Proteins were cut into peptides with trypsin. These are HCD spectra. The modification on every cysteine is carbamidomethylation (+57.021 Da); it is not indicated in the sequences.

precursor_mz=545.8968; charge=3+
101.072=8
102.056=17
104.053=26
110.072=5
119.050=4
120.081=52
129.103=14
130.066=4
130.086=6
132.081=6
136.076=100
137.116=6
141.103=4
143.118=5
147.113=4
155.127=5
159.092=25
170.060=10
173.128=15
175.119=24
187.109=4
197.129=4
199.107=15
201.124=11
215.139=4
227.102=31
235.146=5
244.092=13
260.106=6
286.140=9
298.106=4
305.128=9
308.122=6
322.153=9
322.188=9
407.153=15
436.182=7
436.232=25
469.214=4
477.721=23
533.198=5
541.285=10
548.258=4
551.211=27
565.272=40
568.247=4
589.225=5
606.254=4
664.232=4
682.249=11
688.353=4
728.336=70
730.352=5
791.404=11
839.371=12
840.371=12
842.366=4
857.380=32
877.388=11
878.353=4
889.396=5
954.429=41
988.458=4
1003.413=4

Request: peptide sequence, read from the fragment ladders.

Precursor neutral mass is 1634.669 Da (m/z 545.8968, charge state 3+).

y ions read from the C-terminal end; the starting point is water plus a proton (19.018):
y1 175.119: +156.101 = R
y2 322.188: +147.069 = F
y3 436.232: +114.044 = N
y4 565.272: +129.040 = E
y5 728.336: +163.064 = Y
y6 857.380: +129.044 = E
y7 954.429: +97.049 = P
From the last y ion up to MH+: 681.25 = a gap that this step does not resolve

b ladder, starting at 1.007 for a proton, read from the N-terminus:
b? 308.122: +307.115 = tentatively C(+57.02) + F, order unknown
b? 436.182: +128.060 = Q
b? 551.211: +115.029 = D
b? 682.249: +131.038 = M

Result: [307.115 Da]QDMPEYENFR, incomplete where a mass is shown.

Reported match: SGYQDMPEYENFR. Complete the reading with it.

SGY accounts for the 307.115 gap (calc. 307.117).
Total: 1634.667 Da calculated, 1634.669 Da from the precursor.

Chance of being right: 0.99
Marked peaks: Imm-Q = 101.07 | Imm-E = 102.06 | Imm-M = 104.05 | Imm-F = 120.08 | Imm-Y = 136.08 | y1+ = 175.12 | int PE-CO = 199.11 | int PE = 227.10 | int QD = 244.09 | b3+ = 308.12 | y2+ = 322.19 | b4+ = 436.18 | y3+ = 436.23 | y7-NH3++ = 469.21 | y7++ = 477.72 | b5-H2O+ = 533.20 | b5+ = 551.21 | y4+ = 565.27 | b6-H2O+ = 664.23 | b6+ = 682.25 | y5+ = 728.34 | y6-H2O+ = 839.37 | y6-H2O+ 13C = 840.37 | y6+ = 857.38 | y7+ = 954.43